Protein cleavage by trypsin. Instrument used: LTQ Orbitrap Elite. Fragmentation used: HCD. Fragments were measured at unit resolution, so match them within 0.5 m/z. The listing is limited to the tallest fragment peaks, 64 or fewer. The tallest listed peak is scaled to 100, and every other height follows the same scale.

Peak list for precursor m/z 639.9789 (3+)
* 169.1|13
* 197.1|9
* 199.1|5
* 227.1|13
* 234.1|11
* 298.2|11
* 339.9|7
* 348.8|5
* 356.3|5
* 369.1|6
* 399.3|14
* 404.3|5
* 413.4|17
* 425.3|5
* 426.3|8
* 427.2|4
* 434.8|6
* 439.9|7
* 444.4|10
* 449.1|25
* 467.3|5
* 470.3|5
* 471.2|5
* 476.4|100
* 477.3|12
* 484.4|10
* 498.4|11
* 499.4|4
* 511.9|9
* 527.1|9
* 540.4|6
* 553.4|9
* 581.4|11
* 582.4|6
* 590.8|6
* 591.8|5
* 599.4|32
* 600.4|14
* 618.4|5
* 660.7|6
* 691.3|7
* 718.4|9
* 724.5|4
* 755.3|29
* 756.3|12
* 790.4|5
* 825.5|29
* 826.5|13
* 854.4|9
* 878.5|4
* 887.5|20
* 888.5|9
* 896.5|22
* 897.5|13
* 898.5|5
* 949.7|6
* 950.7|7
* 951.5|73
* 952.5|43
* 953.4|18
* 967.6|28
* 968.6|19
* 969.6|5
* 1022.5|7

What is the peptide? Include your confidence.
{"KQVAATPEAAPVSDM(+15.99)GDSK": "firm, 99%"}

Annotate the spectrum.
- 234.1: y_2 +SK
- 553.4: y_5 +M(+15.99)GD
- 755.3: y_7 +SD
- 854.4: y_8 +V
- 951.5: y_9 +P
- 476.4: y_9²⁺
- 1022.5: y_10 +A
- 511.9: y_10²⁺
- 356.3: b_3 +KQV
- 498.4: b_5 +AA
- 599.4: b_6 +T
- 348.8: b_7²⁺ +P
- 825.5: b_8 +E
- 413.4: b_8²⁺
- 896.5: b_9 +A
- 449.1: b_9²⁺
- 967.6: b_10 +A
- 484.4: b_10²⁺
- 467.3: y_9-H2O²⁺
- 581.4: b_6-H2O
- 878.5: b_9-H2O
- 949.7: b_10-H2O
- 399.3: a_4
- 470.3: a_5
- 499.4: b_5+i
- 600.4: b_6+i
- 756.3: y_7+i
- 826.5: b_8+i
- 897.5: b_9+i
- 952.5: y_9+i
- 968.6: b_10+i

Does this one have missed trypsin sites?
The number of missed sites is 1: after K1.